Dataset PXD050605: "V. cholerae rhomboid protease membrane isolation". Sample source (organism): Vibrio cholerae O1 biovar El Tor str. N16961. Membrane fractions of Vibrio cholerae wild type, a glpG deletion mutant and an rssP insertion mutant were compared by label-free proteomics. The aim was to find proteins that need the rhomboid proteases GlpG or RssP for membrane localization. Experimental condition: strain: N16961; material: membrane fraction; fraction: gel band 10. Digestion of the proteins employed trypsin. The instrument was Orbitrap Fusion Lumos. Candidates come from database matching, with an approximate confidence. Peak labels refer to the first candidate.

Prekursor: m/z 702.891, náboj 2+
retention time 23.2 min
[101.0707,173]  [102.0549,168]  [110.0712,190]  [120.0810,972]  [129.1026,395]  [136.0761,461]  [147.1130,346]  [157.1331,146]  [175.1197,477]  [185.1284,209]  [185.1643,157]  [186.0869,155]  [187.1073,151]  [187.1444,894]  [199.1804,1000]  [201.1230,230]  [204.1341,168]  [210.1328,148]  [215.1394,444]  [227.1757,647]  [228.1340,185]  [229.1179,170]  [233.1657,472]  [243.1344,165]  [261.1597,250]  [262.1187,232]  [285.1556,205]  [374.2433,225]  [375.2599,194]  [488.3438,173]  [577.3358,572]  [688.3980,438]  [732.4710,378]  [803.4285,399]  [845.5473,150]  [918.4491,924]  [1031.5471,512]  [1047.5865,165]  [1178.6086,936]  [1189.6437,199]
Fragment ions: {"y1": 175.1197, "y6": 688.3980, "y7": 803.4285, "y8": 918.4491, "y9": 1031.5471, "y10": 1178.6086, "b2": 227.1757, "b3": 374.2433, "a2": 199.1804, "internal LD-CO": 201.1230, "internal EI-CO": 215.1394, "internal LD": 229.1179, "internal IF-CO": 233.1657, "internal EI": 243.1344, "internal IF": 261.1597, "E immonium": 102.0549, "F immonium": 120.0810}
Leading candidate: LIFLDDGTEILR [0.99]
Explained intensity: 58%
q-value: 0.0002
Precursor neutral mass: 1403.767 Da